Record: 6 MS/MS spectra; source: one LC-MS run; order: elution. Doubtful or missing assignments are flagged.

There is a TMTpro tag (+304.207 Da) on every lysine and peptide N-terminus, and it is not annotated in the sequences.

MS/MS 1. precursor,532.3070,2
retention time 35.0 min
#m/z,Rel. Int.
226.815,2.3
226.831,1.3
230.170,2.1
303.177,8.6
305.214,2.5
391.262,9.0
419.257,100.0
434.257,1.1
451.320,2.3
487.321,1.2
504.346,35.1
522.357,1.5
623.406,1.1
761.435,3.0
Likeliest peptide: none found
Precursor neutral mass: 1062.599 Da

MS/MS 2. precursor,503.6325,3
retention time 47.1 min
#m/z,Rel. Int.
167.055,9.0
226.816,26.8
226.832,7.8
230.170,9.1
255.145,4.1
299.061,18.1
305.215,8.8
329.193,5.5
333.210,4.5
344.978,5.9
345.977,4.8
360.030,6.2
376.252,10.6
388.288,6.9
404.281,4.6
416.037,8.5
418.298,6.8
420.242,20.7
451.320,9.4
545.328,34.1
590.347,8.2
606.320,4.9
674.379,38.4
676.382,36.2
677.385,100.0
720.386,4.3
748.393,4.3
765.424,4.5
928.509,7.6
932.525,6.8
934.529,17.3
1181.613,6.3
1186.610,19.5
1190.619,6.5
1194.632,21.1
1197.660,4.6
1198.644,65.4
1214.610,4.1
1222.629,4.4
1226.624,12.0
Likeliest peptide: DWAAKGPR
Estimated confidence: leaning
Precursor neutral mass: 1507.876 Da
What each peak is: y2-NH3 at 255.145 | cleaved tag at 305.215 | y3 at 329.193 | b1 at 420.242 | y7^2+ at 545.328 | b2 at 606.320 | b4 at 748.393

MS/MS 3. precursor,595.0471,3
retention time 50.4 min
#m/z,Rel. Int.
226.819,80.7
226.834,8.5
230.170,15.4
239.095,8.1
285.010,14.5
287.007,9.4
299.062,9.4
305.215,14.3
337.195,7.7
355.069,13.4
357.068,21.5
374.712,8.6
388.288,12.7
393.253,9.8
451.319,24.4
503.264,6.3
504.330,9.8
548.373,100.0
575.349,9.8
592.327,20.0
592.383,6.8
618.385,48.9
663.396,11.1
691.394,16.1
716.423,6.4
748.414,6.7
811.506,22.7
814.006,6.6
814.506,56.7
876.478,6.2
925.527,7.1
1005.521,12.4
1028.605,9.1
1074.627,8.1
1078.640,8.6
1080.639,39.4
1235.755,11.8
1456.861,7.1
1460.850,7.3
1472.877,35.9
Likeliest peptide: NGVKIDPK
Estimated confidence: leaning
Precursor neutral mass: 1782.119 Da
What each peak is: cleaved tag at 305.215 | y1 at 451.319 | b4^2+ at 504.330 | y2 at 548.373 | b3 at 575.349 | b6^2+ at 618.385 | y3 at 663.396 | b6 at 1235.755

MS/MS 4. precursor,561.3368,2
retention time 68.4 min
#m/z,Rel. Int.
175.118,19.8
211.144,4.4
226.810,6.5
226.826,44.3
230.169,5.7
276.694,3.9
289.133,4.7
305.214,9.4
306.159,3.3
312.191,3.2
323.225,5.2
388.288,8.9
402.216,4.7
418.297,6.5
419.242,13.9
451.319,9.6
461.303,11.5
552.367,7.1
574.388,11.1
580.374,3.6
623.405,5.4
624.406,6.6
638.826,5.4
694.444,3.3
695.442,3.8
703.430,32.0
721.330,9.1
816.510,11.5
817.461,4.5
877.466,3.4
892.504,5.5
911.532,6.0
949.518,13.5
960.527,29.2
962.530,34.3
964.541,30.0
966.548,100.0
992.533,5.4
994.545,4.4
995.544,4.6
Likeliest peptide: VGIELMR
Estimated confidence: doubtful
Next best: GVIELMR, doubtful
The evidence is split between these peptides.
Precursor neutral mass: 1120.659 Da
What each peak is under the best match: y1 at 175.118 | y2-NH3 at 289.133 | cleaved tag at 305.214 | y2 at 306.159 | y3-NH3 at 402.216 | y3 at 419.242 | b2 at 461.303 | b3 at 574.388 | b4 at 703.430 | b5 at 816.510

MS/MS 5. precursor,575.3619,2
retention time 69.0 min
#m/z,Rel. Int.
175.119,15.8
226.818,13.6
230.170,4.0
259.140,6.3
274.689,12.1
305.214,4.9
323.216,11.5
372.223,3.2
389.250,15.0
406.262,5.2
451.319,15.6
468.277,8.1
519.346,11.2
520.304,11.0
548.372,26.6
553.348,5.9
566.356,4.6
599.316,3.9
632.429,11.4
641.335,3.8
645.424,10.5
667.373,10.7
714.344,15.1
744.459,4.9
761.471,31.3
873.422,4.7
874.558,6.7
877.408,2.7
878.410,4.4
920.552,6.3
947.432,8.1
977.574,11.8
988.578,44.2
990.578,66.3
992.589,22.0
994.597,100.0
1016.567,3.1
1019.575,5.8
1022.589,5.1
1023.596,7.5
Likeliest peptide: TLLELTR
Estimated confidence: leaning
Precursor neutral mass: 1148.709 Da
What each peak is: y1 at 175.119 | y2-NH3 at 259.140 | cleaved tag at 305.214 | y3-NH3 at 372.223 | y3 at 389.250 | b1 at 406.262 | b2 at 519.346 | prec-H2O^2+ at 566.356 | b3 at 632.429 | y6 at 744.459 | b4 at 761.471 | b5 at 874.558

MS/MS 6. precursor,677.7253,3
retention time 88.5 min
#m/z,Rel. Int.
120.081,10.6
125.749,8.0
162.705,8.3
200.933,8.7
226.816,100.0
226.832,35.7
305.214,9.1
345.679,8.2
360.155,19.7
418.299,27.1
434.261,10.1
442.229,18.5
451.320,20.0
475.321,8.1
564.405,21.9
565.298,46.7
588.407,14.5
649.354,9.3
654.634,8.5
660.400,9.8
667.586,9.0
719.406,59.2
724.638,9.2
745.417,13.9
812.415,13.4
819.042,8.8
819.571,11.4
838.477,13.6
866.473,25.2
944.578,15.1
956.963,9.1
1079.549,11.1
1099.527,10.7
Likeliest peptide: TENYAESIAALLK
Estimated confidence: fairly confident
Molecular formula: C79[13C]14H153N17[15N]4O28
Precursor neutral mass: 2030.154 Da
Order not shown by the fragments: T1-N3, A5-S7, A9-L11
What each peak is: cleaved tag at 305.214 | y1 at 451.320 | y2 at 564.405 | b3 at 649.354 | b4 at 812.415 | y5 at 819.571 | b7 at 1099.527

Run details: Peptides were generated by digestion with trypsin. Data acquired on Orbitrap Fusion Lumos.